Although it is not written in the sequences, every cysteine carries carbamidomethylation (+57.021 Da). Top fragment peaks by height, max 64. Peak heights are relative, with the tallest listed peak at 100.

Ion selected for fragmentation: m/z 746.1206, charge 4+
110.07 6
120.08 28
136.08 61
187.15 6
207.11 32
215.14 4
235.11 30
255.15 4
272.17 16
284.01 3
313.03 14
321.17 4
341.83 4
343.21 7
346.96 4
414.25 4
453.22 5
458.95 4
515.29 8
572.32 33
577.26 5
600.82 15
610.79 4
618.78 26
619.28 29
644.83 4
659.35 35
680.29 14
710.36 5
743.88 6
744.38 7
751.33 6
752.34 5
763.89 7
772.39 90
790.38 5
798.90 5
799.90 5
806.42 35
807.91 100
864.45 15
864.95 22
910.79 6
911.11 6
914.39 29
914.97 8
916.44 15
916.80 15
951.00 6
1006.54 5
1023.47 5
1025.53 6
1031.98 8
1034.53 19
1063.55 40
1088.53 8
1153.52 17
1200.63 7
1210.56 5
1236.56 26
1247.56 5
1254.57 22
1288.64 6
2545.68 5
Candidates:
* YAFTMHYPAATLAGAQSHGSIFSGTAAPR	0.99
Mods: none | Elemental formula: C134H197N37O39S | Mass error: +8.1 ppm | Backbone bonds with an ion: 18 of 28 | Protein: Neurogenic differentiation factor 1 (NEUROD1, Q13562) | Location: 297-325 | Measured neutral mass: 2980.453 Da
Assignments: {"807.91": "y17^2+", "772.39": "y16^2+", "136.08": "imm. Y", "1063.55": "y11", "659.35": "y7", "806.42": "y8", "572.32": "y6", "207.11": "a2", "235.11": "b2", "619.28": "b11-H2O^2+ isotope", "914.39": "b7", "120.08": "imm. F", "618.78": "b11-H2O^2+", "1236.56": "b11-H2O", "864.95": "y18^2+ isotope", "1254.57": "b11", "1034.53": "y22^2+", "1153.52": "b10", "272.17": "y2", "864.45": "y18^2+", "600.82": "y12^2+", "914.97": "y19^2+", "515.29": "y5", "1088.53": "b21^2+", "1031.98": "b20^2+", "343.21": "y3", "744.38": "y23^3+", "1200.63": "y12", "187.15": "internal TL-CO", "1025.53": "y22-H2O^2+", "110.07": "imm. H", "743.88": "y15^2+", "751.33": "b6", "1006.54": "y10", "1023.47": "b20-NH3^2+", "577.26": "b10^2+", "798.90": "y17-H2O^2+", "215.14": "internal TL", "321.17": "y7-H2O^2+", "255.15": "y2-NH3"}

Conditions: Taxon: Homo sapiens. Dissociation method: HCD.